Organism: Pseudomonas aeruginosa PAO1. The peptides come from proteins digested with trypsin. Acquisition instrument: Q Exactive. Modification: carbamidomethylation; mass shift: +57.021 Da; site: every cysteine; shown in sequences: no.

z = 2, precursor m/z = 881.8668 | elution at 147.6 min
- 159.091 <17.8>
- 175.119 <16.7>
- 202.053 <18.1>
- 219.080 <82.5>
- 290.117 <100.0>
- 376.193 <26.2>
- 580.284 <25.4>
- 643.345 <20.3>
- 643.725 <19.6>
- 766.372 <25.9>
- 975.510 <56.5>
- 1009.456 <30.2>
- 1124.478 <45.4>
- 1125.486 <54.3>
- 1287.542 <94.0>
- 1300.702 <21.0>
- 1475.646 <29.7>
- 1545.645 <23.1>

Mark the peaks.
y1 +R = 175.12; y3 +SN = 376.19; y5 +GF = 580.28; y8 +NEW = 1009.46; y9 +D = 1124.48; y10 +Y = 1287.54; b2 +AM(ox) = 219.08; b3 +A = 290.12; imm. W = 159.09; y9 iso1 = 1125.49

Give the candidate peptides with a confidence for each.
AM(ox)AWYDNEWGFSNR
Certainty: near certain, 99%

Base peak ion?
m/z 290.117: b3, the first 3 residues (AMA), charge 1+.

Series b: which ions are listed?
b2 and b3.

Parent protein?
Glyceraldehyde-3-phosphate dehydrogenase (gap, P27726), residues 308 to 321.